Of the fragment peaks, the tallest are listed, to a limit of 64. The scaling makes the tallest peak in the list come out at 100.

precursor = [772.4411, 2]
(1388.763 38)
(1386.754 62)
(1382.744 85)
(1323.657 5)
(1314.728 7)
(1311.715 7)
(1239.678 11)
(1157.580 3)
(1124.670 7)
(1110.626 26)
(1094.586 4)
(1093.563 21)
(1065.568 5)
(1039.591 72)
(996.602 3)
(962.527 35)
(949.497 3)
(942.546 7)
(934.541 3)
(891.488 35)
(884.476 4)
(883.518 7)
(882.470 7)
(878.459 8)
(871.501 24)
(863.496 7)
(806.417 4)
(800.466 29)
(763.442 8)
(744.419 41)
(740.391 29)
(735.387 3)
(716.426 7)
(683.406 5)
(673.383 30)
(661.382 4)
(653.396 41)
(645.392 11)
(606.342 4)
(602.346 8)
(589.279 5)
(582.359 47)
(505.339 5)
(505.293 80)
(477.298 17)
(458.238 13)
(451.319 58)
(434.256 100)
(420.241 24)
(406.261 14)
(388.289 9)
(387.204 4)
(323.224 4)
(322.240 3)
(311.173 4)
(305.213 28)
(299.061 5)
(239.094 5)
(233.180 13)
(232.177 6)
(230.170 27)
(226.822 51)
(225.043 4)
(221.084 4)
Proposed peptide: (+304.21)-EAPAAFAMK(+304.21) (confidence 99%)
Modified residues: a TMTpro tag on the N-terminus and a TMTpro tag on K9 | Precursor error: -3.2 ppm | From protein: Putative disulphide-isomerase (Bd1341, Q6MNB8) | Location: 47-55 | Stretches of unproven order: none
Fragment matches:
intact tag 305.213
internal APAA 311.173
internal PAAF 387.204
a1 406.261
b1 434.256
y1 451.319
internal PAAFA 458.238
a2 477.298
b2 505.293
y2 582.359
internal PAAFAM 589.279
b3 602.346
a4 645.392
y3 653.396
b4 673.383
a5 716.426
b5 744.419
precursor-H2O++ 763.442
y4 800.466
a6 863.496
y5 871.501
b6 891.488
y6 942.546
b7 962.527
y7 1039.591
a8 1065.568
b8 1093.563
y8 1110.626

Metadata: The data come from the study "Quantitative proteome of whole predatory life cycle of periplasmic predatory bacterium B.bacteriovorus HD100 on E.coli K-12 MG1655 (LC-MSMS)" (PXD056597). Sample source (organism): Bdellovibrio bacteriovorus HD100. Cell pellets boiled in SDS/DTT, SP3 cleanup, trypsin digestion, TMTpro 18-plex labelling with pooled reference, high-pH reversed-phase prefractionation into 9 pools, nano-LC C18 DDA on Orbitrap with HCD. The peptides come from proteins digested with trypsin. Acquisition was done on Orbitrap Fusion Lumos.